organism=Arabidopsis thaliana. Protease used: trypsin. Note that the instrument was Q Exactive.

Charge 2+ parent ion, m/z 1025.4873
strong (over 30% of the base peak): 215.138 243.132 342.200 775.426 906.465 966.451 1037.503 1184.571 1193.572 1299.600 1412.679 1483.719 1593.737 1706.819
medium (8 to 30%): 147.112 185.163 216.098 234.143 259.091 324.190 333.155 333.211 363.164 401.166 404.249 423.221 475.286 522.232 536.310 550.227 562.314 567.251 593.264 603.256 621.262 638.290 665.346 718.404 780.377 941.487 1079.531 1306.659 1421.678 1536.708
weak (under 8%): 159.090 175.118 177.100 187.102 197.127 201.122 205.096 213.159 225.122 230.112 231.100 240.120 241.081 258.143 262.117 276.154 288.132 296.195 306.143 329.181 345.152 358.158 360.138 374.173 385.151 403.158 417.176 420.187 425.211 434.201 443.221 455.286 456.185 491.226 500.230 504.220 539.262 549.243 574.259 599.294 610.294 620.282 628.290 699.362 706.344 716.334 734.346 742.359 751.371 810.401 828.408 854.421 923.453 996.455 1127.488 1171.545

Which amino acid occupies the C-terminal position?
Lysine, i.e. K.

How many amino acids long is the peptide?
The peptide is 20 residues long.

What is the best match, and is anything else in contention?
GFTNFAIDFMMGGVSAAVSK (firm)

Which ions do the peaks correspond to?
y1 = 147.11; y2 = 234.14; y3 = 333.21; y4 = 404.25; y5 = 475.29; y6 = 562.31; y8 = 718.40; y9 = 775.43; y10 = 906.47; y11 = 1037.50; y12 = 1184.57; y13 = 1299.60; y14 = 1412.68; y15 = 1483.72; y15 2+ = 742.36; b2 = 205.10; b3 = 306.14; b4 = 420.19; b5 = 567.25; b6 = 638.29; b7 = 751.37; b3-H2O = 288.13; b4-NH3 = 403.16; b5-H2O = 549.24; b5-NH3 = 550.23; b6-H2O = 620.28; b6-NH3 = 621.26; b7-NH3 = 734.35; b10-NH3 = 1127.49; a2 = 177.10; a6 = 610.29; int TN = 216.10; int SAA = 230.11; int VSA = 258.14; int NF = 262.12; int VSAA = 329.18; int NFA = 333.16; int FTN-H2O = 345.15; int FTN = 363.16; int TNFA = 434.20

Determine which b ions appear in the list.
b2, b3, b4, b5, b6 and b7.

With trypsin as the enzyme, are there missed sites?
Count: 0.

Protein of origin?
ADP,ATP carrier protein 2, mitochondrial (AAC2, P40941), residues 80 to 99 (other genes whose proteins hold it: 2).